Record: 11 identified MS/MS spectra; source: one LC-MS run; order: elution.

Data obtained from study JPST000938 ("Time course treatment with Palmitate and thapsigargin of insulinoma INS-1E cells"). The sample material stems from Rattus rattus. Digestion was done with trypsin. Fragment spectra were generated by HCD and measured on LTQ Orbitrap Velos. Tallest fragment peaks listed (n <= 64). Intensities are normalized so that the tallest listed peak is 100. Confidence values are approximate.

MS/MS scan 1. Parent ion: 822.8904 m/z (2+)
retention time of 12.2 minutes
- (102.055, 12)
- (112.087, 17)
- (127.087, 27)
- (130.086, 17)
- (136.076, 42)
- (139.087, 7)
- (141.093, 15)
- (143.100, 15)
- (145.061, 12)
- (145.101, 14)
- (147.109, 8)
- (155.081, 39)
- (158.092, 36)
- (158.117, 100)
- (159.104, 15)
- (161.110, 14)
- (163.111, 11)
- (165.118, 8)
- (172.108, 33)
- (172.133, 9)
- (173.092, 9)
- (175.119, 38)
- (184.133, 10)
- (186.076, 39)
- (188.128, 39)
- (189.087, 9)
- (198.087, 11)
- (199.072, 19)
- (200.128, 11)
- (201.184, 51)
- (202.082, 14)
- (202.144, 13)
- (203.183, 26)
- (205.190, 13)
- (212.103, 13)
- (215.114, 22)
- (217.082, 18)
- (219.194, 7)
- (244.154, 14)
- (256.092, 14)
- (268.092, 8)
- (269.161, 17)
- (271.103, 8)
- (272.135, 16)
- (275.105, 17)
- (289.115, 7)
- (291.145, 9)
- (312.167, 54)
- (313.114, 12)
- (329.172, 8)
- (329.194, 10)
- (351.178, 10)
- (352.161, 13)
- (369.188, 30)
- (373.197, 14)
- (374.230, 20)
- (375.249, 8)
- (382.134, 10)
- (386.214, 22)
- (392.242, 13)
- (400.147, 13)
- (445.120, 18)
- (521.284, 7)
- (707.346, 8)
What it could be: {"(+304.21)-SESGGSEYGTGPGR": "90%"}
Assignments:
175.119  y1
329.194  y3
386.214  y4
707.346  y7
392.242  b1
521.284  b2
158.092  y1-NH3
215.114  y2-NH3
312.167  y3-NH3
369.188  y4-NH3
202.082  int. SGG
212.103  int. GPG
289.115  int. SGGS
102.055  immonium E
112.087  immonium R-NH3
136.076  immonium Y

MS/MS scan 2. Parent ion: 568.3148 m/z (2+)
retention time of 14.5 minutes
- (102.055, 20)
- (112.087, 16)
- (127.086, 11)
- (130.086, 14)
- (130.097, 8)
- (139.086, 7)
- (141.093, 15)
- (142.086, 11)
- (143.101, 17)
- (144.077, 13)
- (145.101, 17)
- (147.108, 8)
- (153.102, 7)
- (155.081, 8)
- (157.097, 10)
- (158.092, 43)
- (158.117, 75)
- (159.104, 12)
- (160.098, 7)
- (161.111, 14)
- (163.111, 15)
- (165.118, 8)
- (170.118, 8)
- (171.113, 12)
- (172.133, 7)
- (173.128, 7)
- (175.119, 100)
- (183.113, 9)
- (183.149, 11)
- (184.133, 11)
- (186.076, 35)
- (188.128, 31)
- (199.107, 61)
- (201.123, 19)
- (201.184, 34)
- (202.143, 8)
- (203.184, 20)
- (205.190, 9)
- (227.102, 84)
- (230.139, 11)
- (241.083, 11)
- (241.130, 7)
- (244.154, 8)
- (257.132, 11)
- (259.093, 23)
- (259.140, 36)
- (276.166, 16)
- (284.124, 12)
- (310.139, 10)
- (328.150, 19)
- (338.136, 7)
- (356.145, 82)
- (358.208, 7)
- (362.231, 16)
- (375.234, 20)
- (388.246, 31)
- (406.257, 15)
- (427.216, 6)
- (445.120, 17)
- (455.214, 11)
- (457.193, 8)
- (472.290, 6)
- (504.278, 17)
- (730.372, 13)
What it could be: {"(+304.21)-TPEEVTR": "99%"}
Assignments:
175.119  y1
276.166  y2
375.234  y3
504.278  y4
730.372  y6
406.257  b1
158.092  y1-NH3
259.140  y2-NH3
358.208  y3-NH3
338.136  int. PEE-H2O
356.145  int. PEE
455.214  int. PEEV
102.055  immonium E
112.087  immonium R-NH3

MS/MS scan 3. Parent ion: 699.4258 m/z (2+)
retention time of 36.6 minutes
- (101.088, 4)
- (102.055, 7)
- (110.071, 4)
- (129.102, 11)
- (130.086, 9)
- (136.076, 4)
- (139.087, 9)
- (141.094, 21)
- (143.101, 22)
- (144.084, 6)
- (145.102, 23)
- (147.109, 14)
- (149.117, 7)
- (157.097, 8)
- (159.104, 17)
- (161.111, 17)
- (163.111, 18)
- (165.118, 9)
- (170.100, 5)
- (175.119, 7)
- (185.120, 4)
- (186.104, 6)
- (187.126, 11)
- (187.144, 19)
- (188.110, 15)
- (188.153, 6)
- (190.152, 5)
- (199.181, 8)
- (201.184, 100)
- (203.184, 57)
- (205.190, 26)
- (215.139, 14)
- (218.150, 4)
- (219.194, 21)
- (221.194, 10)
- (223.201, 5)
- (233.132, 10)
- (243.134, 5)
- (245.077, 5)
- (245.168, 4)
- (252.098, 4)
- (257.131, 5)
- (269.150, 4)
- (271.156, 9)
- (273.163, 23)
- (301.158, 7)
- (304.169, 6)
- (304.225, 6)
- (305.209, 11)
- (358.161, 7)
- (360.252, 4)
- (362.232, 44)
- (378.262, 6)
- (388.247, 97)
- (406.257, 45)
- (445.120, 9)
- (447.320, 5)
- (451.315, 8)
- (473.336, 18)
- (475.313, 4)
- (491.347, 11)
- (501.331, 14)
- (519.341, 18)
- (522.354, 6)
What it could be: {"(+304.21)-TIIEDAK(+304.21)": "90%"}
Assignments:
451.315  y1
522.354  y2
406.257  b1
519.341  b2
501.331  b2-H2O
378.262  a1
491.347  a2
102.055  immonium E
305.209  tag ion

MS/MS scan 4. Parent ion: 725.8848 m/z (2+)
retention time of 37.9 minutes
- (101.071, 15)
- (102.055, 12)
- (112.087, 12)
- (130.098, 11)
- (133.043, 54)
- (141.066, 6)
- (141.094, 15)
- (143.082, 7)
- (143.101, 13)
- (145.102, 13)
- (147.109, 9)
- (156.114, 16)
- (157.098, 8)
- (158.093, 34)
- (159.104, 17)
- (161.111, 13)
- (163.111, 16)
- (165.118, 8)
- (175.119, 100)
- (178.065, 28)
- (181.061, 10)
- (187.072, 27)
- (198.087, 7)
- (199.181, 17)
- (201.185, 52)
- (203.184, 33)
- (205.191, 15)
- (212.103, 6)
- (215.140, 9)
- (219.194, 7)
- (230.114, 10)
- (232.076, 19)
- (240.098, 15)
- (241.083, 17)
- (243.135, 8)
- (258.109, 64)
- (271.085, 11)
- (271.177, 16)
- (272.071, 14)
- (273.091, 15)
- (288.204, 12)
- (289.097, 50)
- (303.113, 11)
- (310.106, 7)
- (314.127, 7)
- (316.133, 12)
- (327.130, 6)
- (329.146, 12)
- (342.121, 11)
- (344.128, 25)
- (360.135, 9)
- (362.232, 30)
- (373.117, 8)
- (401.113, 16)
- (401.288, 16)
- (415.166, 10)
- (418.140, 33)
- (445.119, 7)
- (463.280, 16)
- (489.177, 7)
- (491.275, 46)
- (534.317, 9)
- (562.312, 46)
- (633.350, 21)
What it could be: {"(+304.21)-GEAAC(+57.02)QELLR": "99%"}
Assignments:
175.119  y1
288.204  y2
401.288  y3
362.232  b1
491.275  b2
562.312  b3
633.350  b4
158.093  y1-NH3
271.177  y2-NH3
463.280  a2
534.317  a3
303.113  int. AAC(+57.02)
360.135  int. AC(+57.02)Q
418.140  int. C(+57.02)QE
489.177  int. AC(+57.02)QE
101.071  immonium Q
102.055  immonium E
112.087  immonium R-NH3
133.043  immonium C(cam)

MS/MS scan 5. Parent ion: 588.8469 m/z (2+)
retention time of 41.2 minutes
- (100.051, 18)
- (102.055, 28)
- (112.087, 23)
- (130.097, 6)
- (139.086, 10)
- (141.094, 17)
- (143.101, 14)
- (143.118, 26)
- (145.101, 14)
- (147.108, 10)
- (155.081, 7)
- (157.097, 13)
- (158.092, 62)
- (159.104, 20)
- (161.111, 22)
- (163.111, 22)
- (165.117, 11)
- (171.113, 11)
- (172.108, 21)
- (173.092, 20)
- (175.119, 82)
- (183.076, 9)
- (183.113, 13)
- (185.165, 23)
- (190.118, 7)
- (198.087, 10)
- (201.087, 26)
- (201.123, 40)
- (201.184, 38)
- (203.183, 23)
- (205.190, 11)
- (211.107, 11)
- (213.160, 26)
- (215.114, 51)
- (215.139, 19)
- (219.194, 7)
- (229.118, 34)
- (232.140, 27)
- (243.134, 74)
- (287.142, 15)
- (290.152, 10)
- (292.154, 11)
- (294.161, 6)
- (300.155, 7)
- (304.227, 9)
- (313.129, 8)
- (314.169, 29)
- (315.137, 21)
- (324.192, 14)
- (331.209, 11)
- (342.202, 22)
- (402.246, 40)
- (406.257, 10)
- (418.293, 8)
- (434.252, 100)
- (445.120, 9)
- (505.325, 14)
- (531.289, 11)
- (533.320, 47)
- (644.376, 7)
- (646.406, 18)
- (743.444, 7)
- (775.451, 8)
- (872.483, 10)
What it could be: {"(+304.21)-EVLEAVGR": "98%"}
Assignments:
175.119  y1
232.140  y2
331.209  y3
402.246  y4
531.289  y5
644.376  y6
743.444  y7
434.252  b1
533.320  b2
646.406  b3
775.451  b4
158.092  y1-NH3
215.114  y2-NH3
406.257  a1
505.325  a2
300.155  int. EAV
314.169  int. LEA
324.192  int. VLE-H2O
342.202  int. VLE
102.055  immonium E
112.087  immonium R-NH3

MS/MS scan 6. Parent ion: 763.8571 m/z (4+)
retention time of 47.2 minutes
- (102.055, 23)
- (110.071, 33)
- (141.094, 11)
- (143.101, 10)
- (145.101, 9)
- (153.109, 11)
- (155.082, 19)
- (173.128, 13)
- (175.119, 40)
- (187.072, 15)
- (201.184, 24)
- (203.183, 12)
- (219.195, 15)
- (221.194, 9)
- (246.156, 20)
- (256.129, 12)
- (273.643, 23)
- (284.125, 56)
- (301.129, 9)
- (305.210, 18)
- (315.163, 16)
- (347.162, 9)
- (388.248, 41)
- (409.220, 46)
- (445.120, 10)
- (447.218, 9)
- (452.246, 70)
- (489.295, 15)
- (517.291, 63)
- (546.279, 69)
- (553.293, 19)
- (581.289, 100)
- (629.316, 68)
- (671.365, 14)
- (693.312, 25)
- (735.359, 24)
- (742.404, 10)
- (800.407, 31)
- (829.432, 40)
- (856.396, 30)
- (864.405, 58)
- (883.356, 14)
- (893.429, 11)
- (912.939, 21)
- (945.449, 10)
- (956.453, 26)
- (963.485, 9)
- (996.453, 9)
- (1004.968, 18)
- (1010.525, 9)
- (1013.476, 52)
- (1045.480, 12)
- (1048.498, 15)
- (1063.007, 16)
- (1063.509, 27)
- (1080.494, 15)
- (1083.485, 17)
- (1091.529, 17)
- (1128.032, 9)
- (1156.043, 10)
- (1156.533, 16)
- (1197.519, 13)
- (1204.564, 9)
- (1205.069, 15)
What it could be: {"(+304.21)-M(+15.99)EPGEVNSLGERYDFDSIM(+15.99)HYAR": "99%"}
Assignments:
175.119  y1
246.156  y2
409.220  y3
546.279  y4
273.643  y4(2+)
693.312  y5
347.162  y5(2+)
893.429  y7
447.218  y7(2+)
1045.480  y17(2+)
452.246  b1
581.289  b2
735.359  b4
864.405  b5
963.485  b6
1080.494  b16(2+)
629.316  y5-CH4SO
315.163  y5-CH4SO(2+)
742.404  y6-CH4SO
829.432  y7-CH4SO
1091.529  y9-CH4SO
1013.476  y17-CH4SO(2+)
517.291  b2-CH4SO
671.365  b4-CH4SO
800.407  b5-CH4SO
553.293  a2
284.125  int. EPG
102.055  immonium E
110.071  immonium H
305.210  tag ion

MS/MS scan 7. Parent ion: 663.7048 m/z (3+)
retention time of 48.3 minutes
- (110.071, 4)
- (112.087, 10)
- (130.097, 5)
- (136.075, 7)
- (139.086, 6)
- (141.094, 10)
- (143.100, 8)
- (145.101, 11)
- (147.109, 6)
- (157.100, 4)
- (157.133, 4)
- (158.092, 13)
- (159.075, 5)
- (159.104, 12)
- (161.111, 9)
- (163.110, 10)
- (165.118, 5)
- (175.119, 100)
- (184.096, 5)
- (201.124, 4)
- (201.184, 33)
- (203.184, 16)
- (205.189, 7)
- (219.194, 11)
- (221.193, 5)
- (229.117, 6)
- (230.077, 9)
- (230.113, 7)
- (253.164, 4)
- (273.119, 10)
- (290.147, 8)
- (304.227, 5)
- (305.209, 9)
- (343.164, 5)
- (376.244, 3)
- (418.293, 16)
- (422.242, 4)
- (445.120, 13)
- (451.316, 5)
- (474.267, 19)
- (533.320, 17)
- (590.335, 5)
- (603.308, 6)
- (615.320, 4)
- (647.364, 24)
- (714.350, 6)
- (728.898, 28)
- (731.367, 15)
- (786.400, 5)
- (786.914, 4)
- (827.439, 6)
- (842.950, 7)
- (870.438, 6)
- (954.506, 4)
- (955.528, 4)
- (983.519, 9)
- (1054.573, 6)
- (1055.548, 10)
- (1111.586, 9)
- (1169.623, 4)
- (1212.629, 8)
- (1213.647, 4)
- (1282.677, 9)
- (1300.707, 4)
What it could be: {"(+304.21)-IDGGITGALRQEAIDR": "99%"}
Assignments:
175.119  y1
290.147  y2
474.267  y4
603.308  y5
731.367  y6
615.320  y11(2+)
728.898  y14(2+)
786.400  y15(2+)
418.293  b1
533.320  b2
590.335  b3
647.364  b4
158.092  y1-NH3
273.119  y2-NH3
229.117  y4-NH3(2+)
714.350  y6-NH3
870.438  y7-NH3
983.519  y8-NH3
1054.573  y9-NH3
1111.586  y10-NH3
1212.629  y11-NH3
159.075  int. TG
230.077  int. DGG
230.113  int. TGA
343.164  int. DGGI
112.087  immonium R-NH3
305.209  tag ion
786.914  y15(2+) 13C
1213.647  y11-NH3 13C

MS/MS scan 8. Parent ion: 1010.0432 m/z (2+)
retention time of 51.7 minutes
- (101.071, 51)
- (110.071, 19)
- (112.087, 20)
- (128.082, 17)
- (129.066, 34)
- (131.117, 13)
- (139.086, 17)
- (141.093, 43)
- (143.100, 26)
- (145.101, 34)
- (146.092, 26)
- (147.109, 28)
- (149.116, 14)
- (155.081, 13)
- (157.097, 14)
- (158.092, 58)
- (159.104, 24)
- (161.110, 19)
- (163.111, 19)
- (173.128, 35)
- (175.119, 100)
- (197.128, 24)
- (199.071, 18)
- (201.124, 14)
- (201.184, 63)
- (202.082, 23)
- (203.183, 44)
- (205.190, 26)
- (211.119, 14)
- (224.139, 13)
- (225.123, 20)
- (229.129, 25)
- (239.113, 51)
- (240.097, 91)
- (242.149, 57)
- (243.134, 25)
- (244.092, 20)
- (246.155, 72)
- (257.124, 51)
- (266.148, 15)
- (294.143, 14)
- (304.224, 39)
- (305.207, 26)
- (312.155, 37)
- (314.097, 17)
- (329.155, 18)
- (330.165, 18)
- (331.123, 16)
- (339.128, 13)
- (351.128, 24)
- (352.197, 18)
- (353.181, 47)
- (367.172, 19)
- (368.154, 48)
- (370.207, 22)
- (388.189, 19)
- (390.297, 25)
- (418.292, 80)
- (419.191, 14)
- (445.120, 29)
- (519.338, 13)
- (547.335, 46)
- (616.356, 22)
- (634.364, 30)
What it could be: {"(+304.21)-LESLQQQLQASNEAR": "90%"}
Assignments:
175.119  y1
246.155  y2
388.189  y7(2+)
418.292  b1
547.335  b2
634.364  b3
158.092  y1-NH3
229.129  y2-NH3
616.356  b3-H2O
390.297  a1
519.338  a2
312.155  int. ESL-H2O
330.165  int. ESL
331.123  int. SNE
370.207  int. LQQ
101.071  immonium Q
112.087  immonium R-NH3
305.207  tag ion

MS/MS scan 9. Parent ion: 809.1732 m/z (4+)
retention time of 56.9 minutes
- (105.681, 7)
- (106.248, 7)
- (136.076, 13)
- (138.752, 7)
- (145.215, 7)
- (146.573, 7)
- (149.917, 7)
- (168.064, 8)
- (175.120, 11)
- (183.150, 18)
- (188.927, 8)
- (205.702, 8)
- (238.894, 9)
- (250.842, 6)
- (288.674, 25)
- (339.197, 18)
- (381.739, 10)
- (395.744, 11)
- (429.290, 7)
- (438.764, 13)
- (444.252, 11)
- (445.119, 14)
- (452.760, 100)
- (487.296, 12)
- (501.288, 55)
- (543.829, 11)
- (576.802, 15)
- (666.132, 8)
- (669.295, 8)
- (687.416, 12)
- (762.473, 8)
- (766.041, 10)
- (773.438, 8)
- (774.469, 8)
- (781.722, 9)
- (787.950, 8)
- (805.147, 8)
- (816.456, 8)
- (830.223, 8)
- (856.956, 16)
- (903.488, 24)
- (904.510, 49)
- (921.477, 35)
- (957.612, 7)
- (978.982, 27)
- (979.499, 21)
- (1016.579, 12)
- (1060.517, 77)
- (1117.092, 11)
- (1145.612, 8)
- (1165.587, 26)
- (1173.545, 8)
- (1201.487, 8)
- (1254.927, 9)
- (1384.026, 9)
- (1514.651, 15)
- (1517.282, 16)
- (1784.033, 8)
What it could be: {"(+304.21)-RDTINPLYDETFRYEISESLLAQR": "99%"}
Assignments:
175.120  y1
487.296  y4
687.416  y6
816.456  y7
903.488  y8
1016.579  y9
1145.612  y10
856.956  y14(2+)
921.477  y15(2+)
978.982  y16(2+)
1060.517  y17(2+)
1165.587  y19(2+)
288.674  b2(2+)
339.197  b3(2+)
395.744  b4(2+)
904.510  b5
452.760  b5(2+)
501.288  b6(2+)
773.438  b4-NH3
444.252  b5-NH3(2+)
136.076  immonium Y
979.499  y16(2+) 13C

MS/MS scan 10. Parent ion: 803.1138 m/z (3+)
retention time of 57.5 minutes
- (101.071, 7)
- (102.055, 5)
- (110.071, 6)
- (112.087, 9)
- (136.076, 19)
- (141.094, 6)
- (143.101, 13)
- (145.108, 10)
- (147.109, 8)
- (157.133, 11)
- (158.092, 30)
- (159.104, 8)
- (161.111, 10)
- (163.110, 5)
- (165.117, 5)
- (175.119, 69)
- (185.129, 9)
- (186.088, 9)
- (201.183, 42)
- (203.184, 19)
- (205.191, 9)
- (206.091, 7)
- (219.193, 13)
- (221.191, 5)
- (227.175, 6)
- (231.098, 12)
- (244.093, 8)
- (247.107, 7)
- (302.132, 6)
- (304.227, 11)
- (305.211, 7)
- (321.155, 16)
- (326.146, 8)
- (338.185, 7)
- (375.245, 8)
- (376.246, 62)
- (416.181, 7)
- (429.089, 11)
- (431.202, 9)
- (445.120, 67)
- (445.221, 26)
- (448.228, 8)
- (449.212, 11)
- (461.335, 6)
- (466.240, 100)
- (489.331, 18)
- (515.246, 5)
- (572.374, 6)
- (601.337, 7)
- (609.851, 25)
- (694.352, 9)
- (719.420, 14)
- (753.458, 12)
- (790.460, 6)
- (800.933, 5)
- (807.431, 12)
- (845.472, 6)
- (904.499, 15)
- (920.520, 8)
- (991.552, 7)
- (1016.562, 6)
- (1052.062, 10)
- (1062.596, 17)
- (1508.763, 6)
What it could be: {"(+304.21)-AITEANVADRAALLLDQYR": "99%"}
Assignments:
175.119  y1
338.185  y2
466.240  y3
694.352  y5
807.431  y6
920.520  y7
991.552  y8
1062.596  y9
609.851  y10(2+)
1016.562  y18(2+)
376.246  b1
489.331  b2
719.420  b4
790.460  b5
904.499  b6
800.933  b13(2+)
158.092  y1-NH3
321.155  y2-NH3
448.228  y3-H2O
449.212  y3-NH3
601.337  y10-NH3(2+)
572.374  b3-H2O
461.335  a2
157.133  int. AL-CO
185.129  int. AL
186.088  int. AN
227.175  int. LL
231.098  int. TE
244.093  int. DQ
302.132  int. TEA
416.181  int. TEAN
101.071  immonium Q
102.055  immonium E
112.087  immonium R-NH3
136.076  immonium Y
305.211  tag ion

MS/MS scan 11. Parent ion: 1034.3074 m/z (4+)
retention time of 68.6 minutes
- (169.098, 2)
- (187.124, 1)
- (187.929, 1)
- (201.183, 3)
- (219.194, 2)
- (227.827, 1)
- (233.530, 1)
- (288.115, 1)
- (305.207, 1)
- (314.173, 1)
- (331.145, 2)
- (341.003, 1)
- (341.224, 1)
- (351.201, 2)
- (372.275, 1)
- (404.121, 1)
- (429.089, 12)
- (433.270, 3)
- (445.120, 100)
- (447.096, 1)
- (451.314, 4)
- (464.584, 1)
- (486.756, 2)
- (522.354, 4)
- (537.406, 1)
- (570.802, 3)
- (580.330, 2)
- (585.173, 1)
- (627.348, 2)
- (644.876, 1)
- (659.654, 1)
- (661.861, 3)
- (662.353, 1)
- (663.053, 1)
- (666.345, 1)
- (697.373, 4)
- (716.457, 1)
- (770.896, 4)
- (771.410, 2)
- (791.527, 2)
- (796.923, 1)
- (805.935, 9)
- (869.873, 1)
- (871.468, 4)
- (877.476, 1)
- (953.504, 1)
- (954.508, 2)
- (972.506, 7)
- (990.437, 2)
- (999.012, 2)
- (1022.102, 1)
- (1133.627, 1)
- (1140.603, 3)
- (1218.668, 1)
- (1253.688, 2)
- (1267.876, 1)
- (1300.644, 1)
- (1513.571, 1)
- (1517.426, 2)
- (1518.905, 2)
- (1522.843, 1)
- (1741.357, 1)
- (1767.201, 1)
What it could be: {"(+304.21)-QFYQTPALSAELVC(+57.02)AVLQLSPPEHTEEGLVAK(+304.21)": "90%"}
Assignments:
451.314  y1
522.354  y2
791.527  y5
805.935  y12(2+)
433.270  b1
580.330  b2
871.468  b4
972.506  b5
1140.603  b7
1253.688  b8
1133.627  y8-NH3
796.923  y12-H2O(2+)
954.508  b5-H2O
305.207  tag ion